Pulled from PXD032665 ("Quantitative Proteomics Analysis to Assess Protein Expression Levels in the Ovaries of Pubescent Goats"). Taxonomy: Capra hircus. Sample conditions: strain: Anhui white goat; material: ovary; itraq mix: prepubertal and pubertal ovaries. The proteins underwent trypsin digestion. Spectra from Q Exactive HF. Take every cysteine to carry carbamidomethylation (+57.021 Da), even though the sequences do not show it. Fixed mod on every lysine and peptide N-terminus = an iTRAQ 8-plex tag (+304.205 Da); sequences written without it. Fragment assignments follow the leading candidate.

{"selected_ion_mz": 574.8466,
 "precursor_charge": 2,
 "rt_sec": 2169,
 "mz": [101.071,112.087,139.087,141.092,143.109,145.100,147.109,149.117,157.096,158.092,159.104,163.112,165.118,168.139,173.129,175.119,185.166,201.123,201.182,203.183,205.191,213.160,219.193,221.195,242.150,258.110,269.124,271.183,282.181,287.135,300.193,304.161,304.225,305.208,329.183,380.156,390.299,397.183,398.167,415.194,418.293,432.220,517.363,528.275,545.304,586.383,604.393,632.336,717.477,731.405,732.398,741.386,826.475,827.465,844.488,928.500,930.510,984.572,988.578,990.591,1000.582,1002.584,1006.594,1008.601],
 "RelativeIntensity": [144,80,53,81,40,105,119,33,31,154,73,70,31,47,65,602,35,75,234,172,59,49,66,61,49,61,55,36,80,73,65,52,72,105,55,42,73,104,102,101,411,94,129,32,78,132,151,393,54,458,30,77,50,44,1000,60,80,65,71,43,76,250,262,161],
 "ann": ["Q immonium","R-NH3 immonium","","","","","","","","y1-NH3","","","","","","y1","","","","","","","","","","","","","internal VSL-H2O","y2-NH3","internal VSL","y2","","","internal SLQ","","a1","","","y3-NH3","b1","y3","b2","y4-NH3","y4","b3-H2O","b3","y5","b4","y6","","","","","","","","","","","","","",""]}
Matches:
1. LVSLQER - 99%
PTMs: only the fixed ones | Chemical formula: C43[13C]7H89N14[15N]O15 | Explained intensity: 44% | Bonds covered: 6 of 6 | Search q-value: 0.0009 | Stretches of unproven order: none